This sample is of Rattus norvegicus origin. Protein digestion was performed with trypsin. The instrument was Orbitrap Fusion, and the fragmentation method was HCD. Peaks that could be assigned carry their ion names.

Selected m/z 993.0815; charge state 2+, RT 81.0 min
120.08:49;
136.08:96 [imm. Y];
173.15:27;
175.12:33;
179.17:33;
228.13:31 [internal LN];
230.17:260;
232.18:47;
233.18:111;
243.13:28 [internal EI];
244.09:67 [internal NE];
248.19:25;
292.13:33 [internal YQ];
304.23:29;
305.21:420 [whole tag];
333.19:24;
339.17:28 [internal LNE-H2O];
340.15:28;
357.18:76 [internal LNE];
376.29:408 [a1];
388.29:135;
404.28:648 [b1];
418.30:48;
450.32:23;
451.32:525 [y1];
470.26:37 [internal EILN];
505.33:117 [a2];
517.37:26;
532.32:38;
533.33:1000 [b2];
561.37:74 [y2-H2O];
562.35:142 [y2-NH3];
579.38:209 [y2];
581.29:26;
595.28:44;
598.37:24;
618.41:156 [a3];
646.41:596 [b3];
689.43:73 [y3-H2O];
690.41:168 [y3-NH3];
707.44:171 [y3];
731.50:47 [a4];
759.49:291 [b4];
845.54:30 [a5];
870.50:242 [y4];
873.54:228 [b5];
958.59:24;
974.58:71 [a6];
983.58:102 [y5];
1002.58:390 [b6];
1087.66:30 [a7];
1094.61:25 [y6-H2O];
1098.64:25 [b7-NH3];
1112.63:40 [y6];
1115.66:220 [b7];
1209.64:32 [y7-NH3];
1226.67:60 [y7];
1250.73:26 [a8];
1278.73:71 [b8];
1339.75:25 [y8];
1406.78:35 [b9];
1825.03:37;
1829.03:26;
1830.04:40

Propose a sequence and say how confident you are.
[+304.2071]-VEILNELYQQK[+304.2071]
Match confidence: 0.99
Next best: none close

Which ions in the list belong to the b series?
b1, b2, b3, b4, b5, b6, b7, b8 and b9.

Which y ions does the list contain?
y1, y2, y3, y4, y5, y6, y7 and y8.

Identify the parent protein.
MIA SH3 domain ER export factor 3 (Mia3, A0ABK0LMS4), residues 1586 to 1596.